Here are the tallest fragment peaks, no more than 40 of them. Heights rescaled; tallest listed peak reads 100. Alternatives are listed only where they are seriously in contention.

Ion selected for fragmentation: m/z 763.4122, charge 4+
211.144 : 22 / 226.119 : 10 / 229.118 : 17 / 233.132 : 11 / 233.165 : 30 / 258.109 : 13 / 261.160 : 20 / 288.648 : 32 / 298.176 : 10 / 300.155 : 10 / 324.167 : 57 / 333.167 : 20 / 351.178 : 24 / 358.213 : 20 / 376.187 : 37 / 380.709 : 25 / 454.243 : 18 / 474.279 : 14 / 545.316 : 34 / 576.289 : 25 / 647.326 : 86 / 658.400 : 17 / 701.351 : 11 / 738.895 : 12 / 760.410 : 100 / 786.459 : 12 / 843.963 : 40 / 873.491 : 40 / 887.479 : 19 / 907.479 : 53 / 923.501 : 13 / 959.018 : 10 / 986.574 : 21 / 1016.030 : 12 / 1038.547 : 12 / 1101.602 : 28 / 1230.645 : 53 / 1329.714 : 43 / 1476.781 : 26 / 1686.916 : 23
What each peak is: 474.279 is y3, 545.316 is y4, 658.400 is y5, 786.459 is y6, 873.491 is y7, 986.574 is y8, 1101.602 is y9, 1230.645 is y10, 1329.714 is y11, 1476.781 is y12, 738.895 is y12++, 1686.916 is y14, 843.963 is y14++, 887.479 is y15++, 1016.030 is y18++, 351.178 is b3, 576.289 is b5, 288.648 is b5++, 647.326 is b6, 324.167 is b6++, 760.410 is b7, 380.709 is b7++, 907.479 is b8, 454.243 is b8++, 333.167 is b3-H2O, 211.144 is int. PL, 226.119 is int. PQ, 229.118 is int. ID, 233.165 is int. IF-CO, 258.109 is int. DAA, 261.160 is int. IF, 298.176 is int. SPL, 300.155 is int. IDA, 358.213 is int. PLF, 376.187 is int. FID, 701.351 is int. PLFVED
Potential peptides:
- HVNPQAIFIDAASPLFVEDISQIANK(cam)R - 70%
Precursor neutral mass: 3049.620 Da

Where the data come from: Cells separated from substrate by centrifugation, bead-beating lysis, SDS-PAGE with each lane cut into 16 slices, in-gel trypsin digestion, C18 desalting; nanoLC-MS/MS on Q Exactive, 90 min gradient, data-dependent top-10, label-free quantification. Digestion of the proteins employed trypsin. Spectra were recorded on Q Exactive using HCD fragmentation.